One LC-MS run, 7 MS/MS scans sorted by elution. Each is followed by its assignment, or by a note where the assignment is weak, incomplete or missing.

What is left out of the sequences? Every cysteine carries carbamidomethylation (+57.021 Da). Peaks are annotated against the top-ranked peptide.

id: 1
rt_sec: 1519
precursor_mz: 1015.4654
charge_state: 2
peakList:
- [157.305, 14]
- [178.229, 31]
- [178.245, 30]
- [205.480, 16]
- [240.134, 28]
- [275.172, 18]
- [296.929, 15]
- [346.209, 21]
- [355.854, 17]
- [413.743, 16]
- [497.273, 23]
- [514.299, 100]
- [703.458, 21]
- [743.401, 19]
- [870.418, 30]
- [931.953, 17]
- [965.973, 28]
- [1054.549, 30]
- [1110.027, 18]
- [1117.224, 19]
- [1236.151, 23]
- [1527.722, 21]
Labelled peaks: 240.134 -> PAA internal | 275.172 -> y2 | 346.209 -> y3 | 497.273 -> y5-NH3 | 514.299 -> y5 | 743.401 -> y7 | 1054.549 -> y10
Putative IDs: {"TPGPPSSQGS(+79.97)PVDTQPAAQK": "about even", "TPGPPSS(+79.97)QGSPVDTQPAAQK": "less likely", "T(+79.97)PGPPSSQGSPVDTQPAAQK": "less likely", "TPGPPS(+79.97)SQGSPVDTQPAAQK": "less likely"}
The doubt is over which residue is modified.

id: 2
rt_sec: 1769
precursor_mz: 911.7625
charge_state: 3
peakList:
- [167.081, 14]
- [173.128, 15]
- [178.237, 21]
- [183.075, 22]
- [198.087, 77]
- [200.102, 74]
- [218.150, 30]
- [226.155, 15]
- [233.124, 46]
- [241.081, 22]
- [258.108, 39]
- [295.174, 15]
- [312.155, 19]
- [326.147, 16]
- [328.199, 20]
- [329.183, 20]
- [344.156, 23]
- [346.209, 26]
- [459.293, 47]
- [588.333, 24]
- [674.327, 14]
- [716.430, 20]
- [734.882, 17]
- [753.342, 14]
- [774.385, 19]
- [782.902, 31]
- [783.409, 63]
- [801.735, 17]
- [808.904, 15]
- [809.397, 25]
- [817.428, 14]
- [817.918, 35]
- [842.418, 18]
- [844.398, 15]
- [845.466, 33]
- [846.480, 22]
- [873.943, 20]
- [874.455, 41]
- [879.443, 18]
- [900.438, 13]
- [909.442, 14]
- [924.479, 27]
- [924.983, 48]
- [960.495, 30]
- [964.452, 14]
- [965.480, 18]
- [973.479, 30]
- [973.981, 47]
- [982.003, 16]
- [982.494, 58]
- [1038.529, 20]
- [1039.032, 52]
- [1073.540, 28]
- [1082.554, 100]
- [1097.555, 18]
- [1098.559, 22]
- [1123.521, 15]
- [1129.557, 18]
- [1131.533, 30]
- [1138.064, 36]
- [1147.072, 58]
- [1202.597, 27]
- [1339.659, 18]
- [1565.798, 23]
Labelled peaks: 198.087 -> b3-H2O | 218.150 -> y2 | 326.147 -> b4-H2O | 328.199 -> y3-H2O | 329.183 -> y3-NH3 | 344.156 -> b4 | 346.209 -> y3 | 459.293 -> y4 | 588.333 -> y5 | 716.430 -> y6 | 774.385 -> y13-NH3++ | 782.902 -> y13++ | 817.428 -> y14-H3PO4++ | 845.466 -> y7 | 924.479 -> y16-H3PO4++ | 924.983 -> y16-H3PO4++ M+1 | 960.495 -> y8 | 964.452 -> y16-H2O++ | 973.479 -> y16++ | 973.981 -> y16++ M+1 | 982.003 -> y17-H3PO4++ | 1038.529 -> y18-H3PO4++ | 1097.555 -> y9 | 1098.559 -> y9 M+1 | 1339.659 -> y11
Putative IDs: {"GSAQESLDTIS(+79.97)PKNQHDEKELQAK": "almost certain"}

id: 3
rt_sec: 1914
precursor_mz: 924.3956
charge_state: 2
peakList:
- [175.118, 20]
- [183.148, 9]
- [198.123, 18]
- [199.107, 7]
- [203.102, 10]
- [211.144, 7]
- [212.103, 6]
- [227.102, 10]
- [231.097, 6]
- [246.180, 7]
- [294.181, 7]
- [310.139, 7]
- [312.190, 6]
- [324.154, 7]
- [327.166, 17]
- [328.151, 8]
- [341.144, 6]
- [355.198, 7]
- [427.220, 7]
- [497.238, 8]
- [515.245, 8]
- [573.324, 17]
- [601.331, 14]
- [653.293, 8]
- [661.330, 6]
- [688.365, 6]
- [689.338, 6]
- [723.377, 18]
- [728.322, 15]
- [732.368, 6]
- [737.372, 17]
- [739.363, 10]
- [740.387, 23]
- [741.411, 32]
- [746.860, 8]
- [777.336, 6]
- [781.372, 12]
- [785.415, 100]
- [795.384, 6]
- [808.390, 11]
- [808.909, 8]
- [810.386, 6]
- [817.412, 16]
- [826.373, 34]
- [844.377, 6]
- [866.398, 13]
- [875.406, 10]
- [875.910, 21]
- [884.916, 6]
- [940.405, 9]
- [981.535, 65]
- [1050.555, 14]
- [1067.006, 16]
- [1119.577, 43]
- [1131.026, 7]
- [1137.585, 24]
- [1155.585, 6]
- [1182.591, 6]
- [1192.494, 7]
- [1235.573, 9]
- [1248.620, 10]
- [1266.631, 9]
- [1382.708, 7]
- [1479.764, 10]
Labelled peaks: 175.118 -> y1 | 294.181 -> PVP internal | 312.190 -> PTL internal | 427.220 -> PTLD internal | 515.245 -> b5-H3PO4 | 601.331 -> y5 | 688.365 -> y6 | 746.860 -> y13++ | 781.372 -> y14-H3PO4++ | 785.415 -> y7 | 875.406 -> prec-H3PO4++ | 875.910 -> prec-H3PO4++ M+1 | 981.535 -> y9 | 1050.555 -> y10-H3PO4 | 1137.585 -> y11-H3PO4 | 1235.573 -> y11 | 1266.631 -> y12-H3PO4
Putative IDs: {"TSS(+79.97)KESS(+79.97)PVPSPTLDR": "about even", "T(+79.97)SSKESS(+79.97)PVPSPTLDR": "less likely", "TS(+79.97)SKESS(+79.97)PVPSPTLDR": "less likely"}
The doubt is over which residue is modified.

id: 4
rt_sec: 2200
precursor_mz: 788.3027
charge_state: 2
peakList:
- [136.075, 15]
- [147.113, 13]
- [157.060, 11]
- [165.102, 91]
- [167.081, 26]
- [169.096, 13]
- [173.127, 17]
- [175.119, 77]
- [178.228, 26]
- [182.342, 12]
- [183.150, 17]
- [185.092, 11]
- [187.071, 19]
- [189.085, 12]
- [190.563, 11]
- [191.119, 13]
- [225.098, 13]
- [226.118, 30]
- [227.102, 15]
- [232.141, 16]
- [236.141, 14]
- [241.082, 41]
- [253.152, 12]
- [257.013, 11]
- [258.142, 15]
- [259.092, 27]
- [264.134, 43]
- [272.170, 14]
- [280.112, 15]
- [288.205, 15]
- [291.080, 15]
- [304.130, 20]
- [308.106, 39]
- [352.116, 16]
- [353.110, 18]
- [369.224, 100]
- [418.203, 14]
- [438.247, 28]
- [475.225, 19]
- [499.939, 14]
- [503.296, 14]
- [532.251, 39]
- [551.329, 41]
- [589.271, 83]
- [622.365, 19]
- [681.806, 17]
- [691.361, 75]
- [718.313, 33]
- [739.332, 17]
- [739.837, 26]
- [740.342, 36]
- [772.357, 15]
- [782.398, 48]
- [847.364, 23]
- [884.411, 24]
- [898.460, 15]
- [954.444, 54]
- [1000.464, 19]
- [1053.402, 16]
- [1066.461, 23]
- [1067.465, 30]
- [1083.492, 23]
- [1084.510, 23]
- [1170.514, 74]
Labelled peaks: 175.119 -> y1 | 272.170 -> y2 | 280.112 -> a2 | 308.106 -> b2 | 369.224 -> y3 | 438.247 -> y4-H3PO4 | 551.329 -> y5-H3PO4 | 622.365 -> y6-H3PO4 | 782.398 -> y7-H3PO4 | 954.444 -> y9-H3PO4 | 1083.492 -> y10-H3PO4 | 1170.514 -> y11-H3PO4
Putative IDs: {"FCSEGDCAIS(+79.97)PPR": "almost certain"}

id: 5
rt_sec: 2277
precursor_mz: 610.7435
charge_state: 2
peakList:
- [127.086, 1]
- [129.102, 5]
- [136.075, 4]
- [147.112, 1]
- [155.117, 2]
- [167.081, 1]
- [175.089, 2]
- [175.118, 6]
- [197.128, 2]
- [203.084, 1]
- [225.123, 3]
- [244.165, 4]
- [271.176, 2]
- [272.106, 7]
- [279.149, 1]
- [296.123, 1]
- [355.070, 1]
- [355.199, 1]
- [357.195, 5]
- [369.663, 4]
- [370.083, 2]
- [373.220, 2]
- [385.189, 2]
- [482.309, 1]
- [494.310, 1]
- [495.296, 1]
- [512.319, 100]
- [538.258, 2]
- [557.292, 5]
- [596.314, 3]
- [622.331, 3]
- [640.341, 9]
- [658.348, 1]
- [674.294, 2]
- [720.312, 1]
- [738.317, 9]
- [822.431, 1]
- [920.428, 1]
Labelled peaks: 175.089 -> a2 | 175.118 -> y1 | 203.084 -> b2 | 272.106 -> b3-H3PO4 | 369.663 -> y6++ | 370.083 -> b3 | 373.220 -> y3 | 385.189 -> b4-H3PO4 | 640.341 -> y6-H3PO4 | 720.312 -> y6-H2O | 738.317 -> y6 | 920.428 -> y8-H3PO4
Putative IDs: {"AMS(+79.97)IPTS(+79.97)PTR": "highly likely", "AMS(+79.97)IPT(+79.97)SPTR": "less likely"}
The doubt is over which residue is modified.

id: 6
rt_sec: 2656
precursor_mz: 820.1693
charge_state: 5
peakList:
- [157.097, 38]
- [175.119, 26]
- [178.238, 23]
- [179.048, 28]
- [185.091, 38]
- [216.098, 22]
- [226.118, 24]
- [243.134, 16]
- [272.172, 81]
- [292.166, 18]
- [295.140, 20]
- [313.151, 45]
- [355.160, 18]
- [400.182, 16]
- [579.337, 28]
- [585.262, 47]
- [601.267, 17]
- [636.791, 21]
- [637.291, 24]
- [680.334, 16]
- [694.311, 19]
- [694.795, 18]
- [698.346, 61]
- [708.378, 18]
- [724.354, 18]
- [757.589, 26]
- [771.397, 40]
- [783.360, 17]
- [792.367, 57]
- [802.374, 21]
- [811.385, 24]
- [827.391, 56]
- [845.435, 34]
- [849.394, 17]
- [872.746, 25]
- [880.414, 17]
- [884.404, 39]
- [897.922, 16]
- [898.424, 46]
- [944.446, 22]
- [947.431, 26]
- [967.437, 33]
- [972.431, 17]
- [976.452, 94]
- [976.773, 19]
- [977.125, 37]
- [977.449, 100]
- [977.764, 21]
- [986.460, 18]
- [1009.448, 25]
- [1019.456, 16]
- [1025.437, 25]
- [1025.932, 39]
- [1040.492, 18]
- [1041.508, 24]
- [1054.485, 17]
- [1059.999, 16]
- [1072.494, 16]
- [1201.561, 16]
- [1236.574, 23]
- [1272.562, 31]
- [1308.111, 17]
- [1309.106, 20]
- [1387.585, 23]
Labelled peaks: 157.097 -> a2 | 175.119 -> y1 | 185.091 -> b2 | 216.098 -> SQ internal | 226.118 -> PGA internal | 243.134 -> LE internal | 272.172 -> y2 | 292.166 -> YK internal | 295.140 -> b4-H2O | 313.151 -> b4 | 400.182 -> b5 | 579.337 -> y5 | 585.262 -> b7 | 601.267 -> y11-H3PO4++ | 636.791 -> y12-H3PO4++ | 637.291 -> y12-H3PO4++ M+1 | 680.334 -> b8-H2O | 698.346 -> b8 | 708.378 -> y6 | 792.367 -> y15-H3PO4++ | 827.391 -> b9 | 845.435 -> y7 | 880.414 -> b10-H2O | 884.404 -> y17-H3PO4++ | 898.424 -> b10 | 967.437 -> b11-H2O | 976.452 -> y19-H3PO4++ | 976.773 -> y27+++ | 1025.437 -> y19++ | 1025.932 -> y19++ M+1 | 1040.492 -> y20-H3PO4++ | 1054.485 -> b12-H2O | 1072.494 -> b12 | 1272.562 -> y12-H3PO4 | 1308.111 -> y25-H3PO4++ | 1387.585 -> y13-H3PO4
Putative IDs: {"SPGASGQLEASSPSQGSVEYKPSPSPVDAGDS(+79.97)DHEGHIPR": "almost certain"}

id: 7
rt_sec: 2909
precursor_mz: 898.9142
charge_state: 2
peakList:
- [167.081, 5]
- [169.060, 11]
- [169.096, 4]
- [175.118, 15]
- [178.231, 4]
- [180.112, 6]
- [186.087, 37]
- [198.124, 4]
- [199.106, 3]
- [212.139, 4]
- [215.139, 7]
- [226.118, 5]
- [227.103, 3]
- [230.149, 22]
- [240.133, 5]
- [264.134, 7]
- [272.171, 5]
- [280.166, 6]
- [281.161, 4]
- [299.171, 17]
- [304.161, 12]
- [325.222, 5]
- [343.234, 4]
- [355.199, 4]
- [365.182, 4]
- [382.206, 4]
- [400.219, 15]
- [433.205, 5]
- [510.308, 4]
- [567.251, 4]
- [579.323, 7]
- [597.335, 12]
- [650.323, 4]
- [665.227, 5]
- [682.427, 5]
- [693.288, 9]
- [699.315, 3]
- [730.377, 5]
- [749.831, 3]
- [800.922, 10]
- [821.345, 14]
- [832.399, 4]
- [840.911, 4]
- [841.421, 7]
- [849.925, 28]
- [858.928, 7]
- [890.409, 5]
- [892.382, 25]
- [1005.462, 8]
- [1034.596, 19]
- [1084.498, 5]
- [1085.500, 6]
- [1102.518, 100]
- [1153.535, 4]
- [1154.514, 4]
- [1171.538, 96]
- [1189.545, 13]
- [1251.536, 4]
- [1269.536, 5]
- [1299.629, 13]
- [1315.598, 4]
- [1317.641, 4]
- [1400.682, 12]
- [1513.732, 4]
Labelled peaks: 169.060 -> b2-NH3 | 175.118 -> y1 | 186.087 -> b2 | 212.139 -> TK-H2O internal | 215.139 -> LT internal | 230.149 -> TK internal | 281.161 -> b3-H2O | 299.171 -> b3 | 304.161 -> y2 | 325.222 -> LTK-H2O internal | 343.234 -> LTK internal | 382.206 -> b4-H2O | 400.219 -> b4 | 433.205 -> y3 | 510.308 -> b5-H2O | 597.335 -> b6-H3PO4 | 650.323 -> y11-H3PO4++ | 693.288 -> y5 | 699.315 -> y11++ | 749.831 -> y12++ | 821.345 -> y6 | 849.925 -> prec-H3PO4++ | 890.409 -> prec-NH3++ | 892.382 -> y7 | 1005.462 -> y8 | 1084.498 -> y9-H2O | 1085.500 -> y9-NH3 | 1102.518 -> y9 | 1171.538 -> y10-H3PO4 | 1269.536 -> y10 | 1299.629 -> y11-H3PO4 | 1400.682 -> y12-H3PO4
Putative IDs: {"GQLTKS(+79.97)PLAQMEEER": "almost certain"}

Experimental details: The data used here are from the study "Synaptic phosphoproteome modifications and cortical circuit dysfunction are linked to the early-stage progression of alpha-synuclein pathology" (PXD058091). The sample was taken from Mus musculus. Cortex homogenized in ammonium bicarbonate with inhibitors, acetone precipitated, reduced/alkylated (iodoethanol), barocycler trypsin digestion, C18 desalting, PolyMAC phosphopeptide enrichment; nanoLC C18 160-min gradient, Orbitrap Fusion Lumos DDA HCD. Digestion enzyme: trypsin. The instrument was Orbitrap Fusion Lumos, and the fragmentation method was HCD.